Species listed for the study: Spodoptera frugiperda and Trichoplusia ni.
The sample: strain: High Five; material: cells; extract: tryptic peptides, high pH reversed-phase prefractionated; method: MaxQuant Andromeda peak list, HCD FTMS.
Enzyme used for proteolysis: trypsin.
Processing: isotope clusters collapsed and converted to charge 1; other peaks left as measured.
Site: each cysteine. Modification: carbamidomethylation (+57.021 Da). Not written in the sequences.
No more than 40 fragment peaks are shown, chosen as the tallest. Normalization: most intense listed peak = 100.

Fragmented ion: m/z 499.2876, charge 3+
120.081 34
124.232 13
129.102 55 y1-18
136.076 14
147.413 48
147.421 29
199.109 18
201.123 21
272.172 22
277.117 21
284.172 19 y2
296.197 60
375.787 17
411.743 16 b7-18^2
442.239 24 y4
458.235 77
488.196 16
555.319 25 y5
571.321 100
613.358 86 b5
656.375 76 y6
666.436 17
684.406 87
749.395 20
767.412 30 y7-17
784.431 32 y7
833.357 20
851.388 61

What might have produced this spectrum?
[Acetyl]-SKLELVQTLTGHK
Certainty: high

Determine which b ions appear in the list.
b5.

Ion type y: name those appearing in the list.
y2, y4, y5, y6 and y7.

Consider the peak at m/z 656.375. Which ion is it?
The peak at m/z 656.375 is y6: the last 6 residues (TLTGHK), charge 1+.